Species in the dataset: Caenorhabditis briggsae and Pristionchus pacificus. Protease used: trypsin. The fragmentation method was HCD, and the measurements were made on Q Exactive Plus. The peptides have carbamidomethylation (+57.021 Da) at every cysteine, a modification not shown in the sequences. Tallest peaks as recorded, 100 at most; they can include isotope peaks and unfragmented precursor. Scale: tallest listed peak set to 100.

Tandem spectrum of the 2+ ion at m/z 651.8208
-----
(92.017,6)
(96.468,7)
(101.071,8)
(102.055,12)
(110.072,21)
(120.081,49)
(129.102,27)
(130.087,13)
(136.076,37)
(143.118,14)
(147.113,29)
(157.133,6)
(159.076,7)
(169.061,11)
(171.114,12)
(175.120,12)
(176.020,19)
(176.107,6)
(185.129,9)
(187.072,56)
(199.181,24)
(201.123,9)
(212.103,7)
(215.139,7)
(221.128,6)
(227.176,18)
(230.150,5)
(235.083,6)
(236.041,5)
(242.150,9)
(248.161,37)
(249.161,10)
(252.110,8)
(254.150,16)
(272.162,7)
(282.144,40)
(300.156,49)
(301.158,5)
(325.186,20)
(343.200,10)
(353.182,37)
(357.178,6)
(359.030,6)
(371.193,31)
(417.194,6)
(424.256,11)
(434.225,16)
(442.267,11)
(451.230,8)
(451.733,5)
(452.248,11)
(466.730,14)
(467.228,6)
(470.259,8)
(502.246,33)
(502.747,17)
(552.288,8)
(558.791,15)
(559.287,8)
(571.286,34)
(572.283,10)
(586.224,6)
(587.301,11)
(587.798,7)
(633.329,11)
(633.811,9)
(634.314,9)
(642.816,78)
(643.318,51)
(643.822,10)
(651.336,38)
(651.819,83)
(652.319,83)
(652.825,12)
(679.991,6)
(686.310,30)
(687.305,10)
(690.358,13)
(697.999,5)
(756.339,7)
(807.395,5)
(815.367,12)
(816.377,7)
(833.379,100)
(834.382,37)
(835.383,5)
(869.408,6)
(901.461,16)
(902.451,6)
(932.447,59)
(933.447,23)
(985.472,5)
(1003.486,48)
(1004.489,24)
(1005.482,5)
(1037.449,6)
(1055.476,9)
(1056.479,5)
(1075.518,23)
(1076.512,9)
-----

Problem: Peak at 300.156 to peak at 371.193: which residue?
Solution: Gap: 71.037 | Match: alanine (A) | Residue mass: 71.037

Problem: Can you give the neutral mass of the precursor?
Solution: Evaluating 2 × (m/z − 1.00728) gives 1301.627 Da.

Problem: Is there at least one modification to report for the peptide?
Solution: None.

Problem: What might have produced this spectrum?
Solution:
1) EGLAVFDHGETK (prob. 99%)

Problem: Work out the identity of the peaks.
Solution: a1 102.055, imm(H) 110.072, imm(F) 120.081, y1-H2O 129.102, y1-NH3 130.087, internal GL-CO 143.118, y1 147.113, internal LA-CO 157.133, a2 159.076, b2-H2O 169.061, internal GL 171.114, internal LA 185.129, b2 187.072, y2-H2O 230.150, internal GLA 242.150, y2 248.161, y2 iso1 249.161, a3 272.162, b3-H2O 282.144, b3 300.156, b3 iso1 301.158, a4 343.200, b4-H2O 353.182, b4 371.193, y7^2 417.194, y4 434.225, a5 442.267, b5-H2O 452.248, y8^2 466.730, y8^2 iso1 467.228, b5 470.259, y9^2 502.246, y9^2 iso1 502.747, y10^2 558.791, y10^2 iso1 559.287, y5 571.286, y11^2 587.301, y11^2 iso1 587.798, precursor-H2O^2 642.816, precursor-H2O^2 iso1 643.318, precursor-H2O^2 iso2 643.822, precursor^2 651.819, precursor^2 iso1 652.319, precursor^2 iso2 652.825, y6 686.310, y7-H2O 815.367, y7-H2O iso1 816.377, y7 833.379, y7 iso1 834.382, y7 iso2 835.383, b8 869.408, y8 932.447, y8 iso1 933.447, y9-H2O 985.472, y9 1003.486, y9 iso1 1004.489, b10 1055.476, b10 iso1 1056.479